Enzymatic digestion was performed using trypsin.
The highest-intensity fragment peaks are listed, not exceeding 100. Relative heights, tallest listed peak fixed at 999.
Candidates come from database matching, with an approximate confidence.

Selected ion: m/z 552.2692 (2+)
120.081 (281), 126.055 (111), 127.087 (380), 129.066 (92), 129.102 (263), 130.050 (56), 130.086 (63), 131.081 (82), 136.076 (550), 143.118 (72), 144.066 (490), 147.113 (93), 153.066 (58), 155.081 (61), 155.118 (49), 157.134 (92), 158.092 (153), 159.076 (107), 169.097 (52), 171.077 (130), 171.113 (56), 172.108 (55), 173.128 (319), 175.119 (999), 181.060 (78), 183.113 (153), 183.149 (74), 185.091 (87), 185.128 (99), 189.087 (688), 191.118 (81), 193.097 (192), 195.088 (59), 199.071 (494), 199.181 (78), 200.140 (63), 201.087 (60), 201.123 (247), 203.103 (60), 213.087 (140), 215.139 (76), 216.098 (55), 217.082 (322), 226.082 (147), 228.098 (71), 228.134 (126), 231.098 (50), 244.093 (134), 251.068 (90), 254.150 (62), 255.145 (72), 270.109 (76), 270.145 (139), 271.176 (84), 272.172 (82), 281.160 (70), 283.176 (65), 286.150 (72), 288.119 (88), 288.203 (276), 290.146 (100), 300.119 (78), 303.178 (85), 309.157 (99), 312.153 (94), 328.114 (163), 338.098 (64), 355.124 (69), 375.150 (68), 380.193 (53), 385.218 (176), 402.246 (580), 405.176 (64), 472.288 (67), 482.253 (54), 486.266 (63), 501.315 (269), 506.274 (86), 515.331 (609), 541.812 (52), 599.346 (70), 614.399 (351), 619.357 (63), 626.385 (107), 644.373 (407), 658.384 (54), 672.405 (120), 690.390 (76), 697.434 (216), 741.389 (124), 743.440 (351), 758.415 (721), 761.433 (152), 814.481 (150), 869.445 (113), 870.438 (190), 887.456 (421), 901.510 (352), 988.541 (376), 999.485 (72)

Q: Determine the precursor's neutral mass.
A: It is 1102.524 Da, since (m/z − 1.00728) × 2 gives that value.

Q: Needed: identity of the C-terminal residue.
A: R, arginine.

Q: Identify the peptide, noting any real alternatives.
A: DTENELNLR 0.99

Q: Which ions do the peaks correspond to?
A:
y1-NH3	158.09
y1	175.12
a2	189.09
b2-H2O	199.07
b2	217.08
y2-NH3	271.18
y2	288.20
b3-H2O	328.11
y3-NH3	385.22
y3	402.25
y4	515.33
y5	644.37
y6-NH3	741.39
y6	758.42
y7-H2O	869.45
y7-NH3	870.44
y7	887.46